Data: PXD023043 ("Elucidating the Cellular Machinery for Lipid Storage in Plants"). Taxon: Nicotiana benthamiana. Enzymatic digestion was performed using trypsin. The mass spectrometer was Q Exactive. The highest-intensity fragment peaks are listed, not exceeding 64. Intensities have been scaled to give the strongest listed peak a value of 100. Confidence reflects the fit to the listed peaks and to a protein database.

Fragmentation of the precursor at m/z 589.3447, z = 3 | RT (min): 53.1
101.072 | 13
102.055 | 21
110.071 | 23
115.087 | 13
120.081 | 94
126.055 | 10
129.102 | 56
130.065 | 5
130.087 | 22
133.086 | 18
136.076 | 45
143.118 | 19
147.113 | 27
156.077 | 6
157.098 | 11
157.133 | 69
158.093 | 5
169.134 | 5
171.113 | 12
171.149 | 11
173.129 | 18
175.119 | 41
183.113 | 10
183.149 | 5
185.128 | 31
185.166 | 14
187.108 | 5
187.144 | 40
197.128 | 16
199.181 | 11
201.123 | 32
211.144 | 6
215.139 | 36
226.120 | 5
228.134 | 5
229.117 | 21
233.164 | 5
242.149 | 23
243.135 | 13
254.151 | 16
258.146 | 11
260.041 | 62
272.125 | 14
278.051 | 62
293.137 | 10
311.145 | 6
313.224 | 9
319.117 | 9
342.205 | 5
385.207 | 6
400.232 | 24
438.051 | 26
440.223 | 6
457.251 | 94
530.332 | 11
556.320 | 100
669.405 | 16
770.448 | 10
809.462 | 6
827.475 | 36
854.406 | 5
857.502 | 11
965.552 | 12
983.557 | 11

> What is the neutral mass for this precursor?
Computed: 1765.012 Da. Method: (m/z − 1.00728) × 3.

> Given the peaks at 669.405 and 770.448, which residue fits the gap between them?
Gap 101.043: threonine (T), residue mass 101.048.

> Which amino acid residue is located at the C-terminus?
It is arginine (R).

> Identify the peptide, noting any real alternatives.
{"ALGVDILTGVGTIVGPQR": "99%"}

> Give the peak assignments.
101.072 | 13 [Imm-Q]
102.055 | 21 [unknown]
110.071 | 23 [unknown]
115.087 | 13 [unknown]
120.081 | 94 [unknown]
126.055 | 10 [unknown]
129.102 | 56 [unknown]
130.065 | 5 [unknown]
130.087 | 22 [unknown]
133.086 | 18 [unknown]
136.076 | 45 [unknown]
143.118 | 19 [unknown]
147.113 | 27 [unknown]
156.077 | 6 [unknown]
157.098 | 11 [unknown]
157.133 | 69 [a(2)]
158.093 | 5 [y(1)-NH3]
169.134 | 5 [unknown]
171.113 | 12 [unknown]
171.149 | 11 [unknown]
173.129 | 18 [unknown]
175.119 | 41 [y(1)]
183.113 | 10 [unknown]
183.149 | 5 [unknown]
185.128 | 31 [b(2)]
185.166 | 14 [unknown]
187.108 | 5 [unknown]
187.144 | 40 [unknown]
197.128 | 16 [unknown]
199.181 | 11 [unknown]
201.123 | 32 [unknown]
211.144 | 6 [unknown]
215.139 | 36 [unknown]
226.120 | 5 [unknown]
228.134 | 5 [unknown]
229.117 | 21 [unknown]
233.164 | 5 [unknown]
242.149 | 23 [b(3)]
243.135 | 13 [unknown]
254.151 | 16 [int. VGP]
258.146 | 11 [int. TGV]
260.041 | 62 [unknown]
272.125 | 14 [int. GVD]
278.051 | 62 [unknown]
293.137 | 10 [unknown]
311.145 | 6 [unknown]
313.224 | 9 [unknown]
319.117 | 9 [unknown]
342.205 | 5 [int. DIL]
385.207 | 6 [int. LGVD]
400.232 | 24 [y(3)]
438.051 | 26 [unknown]
440.223 | 6 [y(4)-NH3]
457.251 | 94 [y(4)]
530.332 | 11 [unknown]
556.320 | 100 [y(5)]
669.405 | 16 [y(6)]
770.448 | 10 [y(7)]
809.462 | 6 [y(8)-H2O]
827.475 | 36 [y(8)]
854.406 | 5 [unknown]
857.502 | 11 [unknown]
965.552 | 12 [y(10)-H2O]
983.557 | 11 [y(10)]

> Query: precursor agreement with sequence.
Error +1.4 ppm vs. calculated m/z 589.3439.